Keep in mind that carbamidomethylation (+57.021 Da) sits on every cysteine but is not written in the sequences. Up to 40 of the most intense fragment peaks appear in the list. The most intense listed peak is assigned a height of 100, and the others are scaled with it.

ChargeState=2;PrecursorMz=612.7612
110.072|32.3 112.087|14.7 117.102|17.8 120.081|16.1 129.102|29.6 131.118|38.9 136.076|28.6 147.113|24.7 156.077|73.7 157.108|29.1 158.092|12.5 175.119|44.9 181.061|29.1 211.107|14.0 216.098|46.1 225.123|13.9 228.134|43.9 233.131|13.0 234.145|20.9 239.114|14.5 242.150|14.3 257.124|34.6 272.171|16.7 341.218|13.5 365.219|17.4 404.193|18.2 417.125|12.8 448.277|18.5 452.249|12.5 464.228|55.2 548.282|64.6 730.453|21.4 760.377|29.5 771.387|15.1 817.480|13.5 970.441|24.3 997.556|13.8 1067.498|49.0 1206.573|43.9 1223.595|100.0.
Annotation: y1 +H 156.077, y2 +T 257.124, y3 +F 404.193, b2 +LQ 242.150, y2-18 239.114, b2-17 225.123, internal-DDDA 417.125, imm H 110.072, imm F 120.081, imm Y 136.076
Possible sequences: {"LQDDDAYFTH": "likely, 70%"}

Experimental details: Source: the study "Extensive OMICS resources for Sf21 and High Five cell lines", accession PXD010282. Species in the dataset: Spodoptera frugiperda and Trichoplusia ni. Recorded for this sample: strain: Sf21; material: cells; extract: tryptic peptides, high pH reversed-phase prefractionated; method: MaxQuant Andromeda peak list, HCD FTMS. Protease for the digest: trypsin. The peak lists were processed by MaxQuant, which moves fragments of known charge to their 1+ m/z.